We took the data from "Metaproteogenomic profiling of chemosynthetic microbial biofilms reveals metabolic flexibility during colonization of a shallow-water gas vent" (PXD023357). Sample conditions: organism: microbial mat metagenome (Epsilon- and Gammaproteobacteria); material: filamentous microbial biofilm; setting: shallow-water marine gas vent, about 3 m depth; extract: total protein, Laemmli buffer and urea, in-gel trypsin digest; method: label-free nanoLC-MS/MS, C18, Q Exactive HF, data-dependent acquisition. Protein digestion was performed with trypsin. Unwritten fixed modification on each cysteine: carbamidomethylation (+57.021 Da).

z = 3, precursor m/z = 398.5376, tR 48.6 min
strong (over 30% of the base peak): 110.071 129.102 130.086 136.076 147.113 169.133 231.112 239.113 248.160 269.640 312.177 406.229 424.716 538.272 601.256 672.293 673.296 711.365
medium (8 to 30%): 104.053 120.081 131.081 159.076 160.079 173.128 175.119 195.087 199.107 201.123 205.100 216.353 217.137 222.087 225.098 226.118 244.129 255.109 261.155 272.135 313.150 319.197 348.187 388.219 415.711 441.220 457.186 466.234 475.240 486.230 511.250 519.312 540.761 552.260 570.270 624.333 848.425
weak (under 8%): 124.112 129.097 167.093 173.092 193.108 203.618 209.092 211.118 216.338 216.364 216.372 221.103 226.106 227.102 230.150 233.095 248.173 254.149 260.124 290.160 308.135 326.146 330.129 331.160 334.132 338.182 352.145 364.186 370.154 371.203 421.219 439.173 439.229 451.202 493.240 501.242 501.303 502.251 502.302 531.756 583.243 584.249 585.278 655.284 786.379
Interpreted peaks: 104.053 = imm M, 110.071 = imm H, 129.102 = y1-H2O, 130.086 = y1-NH3, 131.081 = y2^2+, 136.076 = imm Y, 147.113 = y1, 217.137 = a2, 244.129 = y2-NH3, 261.155 = y2, 308.135 = THS-H2O internal, 326.146 = THS internal, 331.160 = y3-NH3, 338.182 = HSL internal, 348.187 = y3, 352.145 = MTH-H2O internal, 364.186 = SLY internal, 370.154 = MTH internal, 415.711 = y7-H2O^2+, 424.716 = y7^2+, 439.229 = THSL internal, 457.186 = MTHS internal, 466.234 = y8-H2O^2+, 475.240 = y8^2+, 493.240 = y4-H2O, 501.242 = HSLY internal, 511.250 = y4, 531.756 = y9-H2O^2+, 540.761 = y9^2+, 552.260 = b5-H2O, 570.270 = b5, 624.333 = y5, 711.365 = y6, 848.425 = y7
Putative IDs:
  LMTHSLYSNK - 0.99
Mods: none
Formula: C52H84N14O16S
Theoretical neutral mass: 1192.5910 Da
Mass error: -0.1 ppm
Intensity explained: 40%
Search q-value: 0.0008
Precursor neutral mass: 1192.591 Da
Likely also present: DRVDDALSATK (3+), giving 248.160 = y2, 272.135 = b2, 319.197 = y3, 371.203 = b3, 406.229 = y4, 486.230 = b4, 519.312 = y5, 601.256 = b5, 672.293 = b6